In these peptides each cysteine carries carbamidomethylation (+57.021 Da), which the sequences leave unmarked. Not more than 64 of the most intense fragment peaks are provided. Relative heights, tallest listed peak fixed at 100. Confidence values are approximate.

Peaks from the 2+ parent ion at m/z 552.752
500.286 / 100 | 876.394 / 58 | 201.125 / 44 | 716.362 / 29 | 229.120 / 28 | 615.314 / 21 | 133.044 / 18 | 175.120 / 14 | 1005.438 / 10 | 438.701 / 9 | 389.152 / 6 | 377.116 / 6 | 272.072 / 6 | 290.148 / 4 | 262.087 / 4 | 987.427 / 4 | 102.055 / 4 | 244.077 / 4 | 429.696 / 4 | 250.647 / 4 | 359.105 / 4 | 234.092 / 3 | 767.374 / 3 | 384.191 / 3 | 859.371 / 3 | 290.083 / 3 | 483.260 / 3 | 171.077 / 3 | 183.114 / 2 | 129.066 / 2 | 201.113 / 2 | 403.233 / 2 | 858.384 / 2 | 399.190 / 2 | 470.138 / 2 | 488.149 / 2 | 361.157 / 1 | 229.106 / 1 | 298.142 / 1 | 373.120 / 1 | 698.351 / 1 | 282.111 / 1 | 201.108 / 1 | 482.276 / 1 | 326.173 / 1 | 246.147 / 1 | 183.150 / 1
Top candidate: VECTDPIDR
Confidence: confident
Other candidates: none
Mods: only the fixed ones
Molecular formula: C44H73N13O18S
Calculated mass: 1103.4917 Da
Share of listed intensity explained: 93%
Backbone bonds with an ion: 8 of 8
Residues whose order the peaks leave open: none
Assigned peaks:
- 500.286: y4
- 876.394: y7
- 201.125: a2
- 716.362: y6
- 229.120: b2
- 615.314: y5
- 133.044: imm(C(cam))
- 175.120: y1
- 1005.438: y8
- 438.701: y7^2
- 389.152: b3
- 377.116: internal CTD
- 272.072: internal EC-18
- 290.148: y2
- 262.087: internal CT
- 987.427: y8-18
- 102.055: imm(E)
- 244.077: internal CT-18
- 429.696: y7-18^2
- 250.647: y4^2
- 359.105: internal CTD-18
- 234.092: internal CT-28
- 859.371: y7-17
- 290.083: internal EC
- 483.260: y4-17
- 403.233: y3
- 858.384: y7-18
- 361.157: a3
- 698.351: y6-18
- 482.276: y4-18
- 326.173: internal DPI

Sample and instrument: Species of origin: Prevotella intermedia ATCC 25611 = DSM 20706. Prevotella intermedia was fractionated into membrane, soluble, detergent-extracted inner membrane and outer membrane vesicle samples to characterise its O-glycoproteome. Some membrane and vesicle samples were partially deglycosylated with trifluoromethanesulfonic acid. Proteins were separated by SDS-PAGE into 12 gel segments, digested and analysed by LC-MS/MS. Sample details: strain: ATCC 25611. Enzymatic digestion was performed using trypsin. Instrument = Orbitrap Fusion Lumos.